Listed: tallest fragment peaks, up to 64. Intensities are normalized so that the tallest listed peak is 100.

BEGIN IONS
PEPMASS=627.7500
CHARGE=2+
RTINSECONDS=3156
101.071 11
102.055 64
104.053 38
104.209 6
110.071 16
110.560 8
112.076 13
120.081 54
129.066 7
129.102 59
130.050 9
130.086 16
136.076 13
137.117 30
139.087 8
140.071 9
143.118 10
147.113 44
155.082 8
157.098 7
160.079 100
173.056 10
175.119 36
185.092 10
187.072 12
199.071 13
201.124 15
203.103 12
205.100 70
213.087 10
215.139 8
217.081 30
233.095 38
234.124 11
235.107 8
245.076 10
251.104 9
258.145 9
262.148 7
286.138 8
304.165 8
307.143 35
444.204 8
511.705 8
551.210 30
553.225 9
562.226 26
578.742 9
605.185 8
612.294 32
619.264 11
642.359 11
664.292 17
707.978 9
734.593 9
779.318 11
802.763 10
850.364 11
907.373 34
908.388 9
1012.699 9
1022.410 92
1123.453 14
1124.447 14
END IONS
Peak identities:
147.113: y(1) +K
307.143: y(2) +C(cam)
551.210: y(4) +DE
664.292: y(5) +I
779.318: y(6) +D
850.364: y(7) +A
907.373: y(8) +G
1022.410: y(9) +N(deam)
511.705: y(9) 2+
1123.453: y(10) +T
562.226: y(10) 2+
233.095: b(2) +MT
129.102: y(1)-H2O
130.086: y(1)-NH3
553.225: y(10)-H2O 2+
205.100: a(2)
102.055: imm(E)
104.053: imm(M)
1124.447: y(10) 13C
Rank 1: MTN(deam)GADIDEC(cam)K 0.99
Chemical formula: C48H79N13O22S2; Mass error: -3.9 ppm; Backbone bonds with an ion: 9 of 10; Taxon: Homo sapiens; Order not fixed by the main ion series: D8-E9

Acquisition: Source species: Homo sapiens. Experimental condition: material: formalin-fixed paraffin-embedded tumor tissue; clinical group: diffuse large B-cell lymphoma; mixed: patient tumor and super-SILAC cell line standard; extract: tryptic peptides, strong anion exchange fractionation. Fragmented by HCD.